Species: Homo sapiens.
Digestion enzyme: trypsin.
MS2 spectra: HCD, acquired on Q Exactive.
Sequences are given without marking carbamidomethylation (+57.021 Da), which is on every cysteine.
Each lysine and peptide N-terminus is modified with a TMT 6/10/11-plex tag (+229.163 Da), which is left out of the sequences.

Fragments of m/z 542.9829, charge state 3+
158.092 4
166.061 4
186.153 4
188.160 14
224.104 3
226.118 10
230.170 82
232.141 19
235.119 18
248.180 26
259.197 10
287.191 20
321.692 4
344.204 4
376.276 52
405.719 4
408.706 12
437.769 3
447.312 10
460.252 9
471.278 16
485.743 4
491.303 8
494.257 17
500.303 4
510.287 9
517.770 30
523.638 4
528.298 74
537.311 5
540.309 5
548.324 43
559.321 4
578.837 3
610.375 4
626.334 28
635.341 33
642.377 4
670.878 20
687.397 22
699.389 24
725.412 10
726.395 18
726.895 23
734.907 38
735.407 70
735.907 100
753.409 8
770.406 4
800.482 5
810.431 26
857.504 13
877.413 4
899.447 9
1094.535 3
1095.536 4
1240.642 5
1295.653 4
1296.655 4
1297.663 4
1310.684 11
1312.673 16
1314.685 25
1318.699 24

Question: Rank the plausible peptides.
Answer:
1) GPSGPQGIRGDK: 99%

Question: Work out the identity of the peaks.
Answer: 376.276 (y_1 +K), 491.303 (y_2 +D), 548.324 (y_3 +G), 437.769 (y_6^2 +GIR), 578.837 (y_9^2 +GPQ), 670.878 (y_11^2 +PS), 287.191 (b_1 +G), 471.278 (b_3 +PS), 528.298 (b_4 +G), 753.409 (b_6 +PQ), 810.431 (b_7 +G), 540.309 (b_9^2 +IR), 626.334 (b_11^2 +GD), 687.397 (y_4-NH3), 344.204 (y_4-NH3^2), 800.482 (y_5-NH3), 857.504 (y_6-NH3), 510.287 (b_4-H2O), 259.197 (a_1), 500.303 (a_4), 725.412 (a_6), 537.311 (p-NH3^3), 226.118 (int PQ), 230.170 (cleaved tag)

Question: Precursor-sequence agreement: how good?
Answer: The error is +0.8 ppm relative to the theoretical m/z of 542.9824.

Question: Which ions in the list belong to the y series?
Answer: y1, y2, y3, y6, y9 and y11.

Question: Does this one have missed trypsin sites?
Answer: 1, namely after R9.

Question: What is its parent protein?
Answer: Collagen alpha-2(I) chain (COL1A2, P08123), residues 997 to 1008.